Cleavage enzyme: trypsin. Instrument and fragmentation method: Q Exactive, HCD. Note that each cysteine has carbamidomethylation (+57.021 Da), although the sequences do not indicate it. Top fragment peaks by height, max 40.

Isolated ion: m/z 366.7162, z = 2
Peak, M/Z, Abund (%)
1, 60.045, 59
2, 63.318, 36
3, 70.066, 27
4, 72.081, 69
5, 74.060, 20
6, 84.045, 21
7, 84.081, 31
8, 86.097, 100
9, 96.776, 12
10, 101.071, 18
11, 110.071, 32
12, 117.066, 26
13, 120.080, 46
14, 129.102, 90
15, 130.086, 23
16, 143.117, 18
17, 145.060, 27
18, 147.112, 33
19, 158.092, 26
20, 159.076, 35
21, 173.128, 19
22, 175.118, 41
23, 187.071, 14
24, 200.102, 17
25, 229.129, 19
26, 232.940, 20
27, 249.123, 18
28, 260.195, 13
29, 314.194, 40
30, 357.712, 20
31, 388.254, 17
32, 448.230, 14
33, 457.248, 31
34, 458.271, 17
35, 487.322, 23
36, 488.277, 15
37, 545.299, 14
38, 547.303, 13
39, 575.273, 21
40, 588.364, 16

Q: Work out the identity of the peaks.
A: 60.045 (a1+), 72.081 (imm. V), 74.060 (imm. T), 84.045 (imm. Q-NH3), 84.081 (imm. K-NH3), 86.097 (imm. L/I), 101.071 (imm. Q), 117.066 (a2+), 129.102 (y1-H2O+), 130.086 (y1-NH3+), 145.060 (b2+), 147.112 (y1+), 159.076 (internal GT), 260.195 (y2+), 314.194 (y6-H2O++), 357.712 (p-H2O++), 388.254 (y3+), 487.322 (y4+), 588.364 (y5+)

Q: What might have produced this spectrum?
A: SGTVQIK
Confidence in the match: secure, 99%

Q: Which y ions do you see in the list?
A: y1, y2, y3, y4 and y5.

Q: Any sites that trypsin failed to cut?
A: None present.

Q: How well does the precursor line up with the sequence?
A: Error +0.1 ppm vs. calculated m/z 366.7162.

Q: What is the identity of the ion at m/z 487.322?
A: m/z 487.322 = y4+; the last 4 residues (VQIK), charge 1+.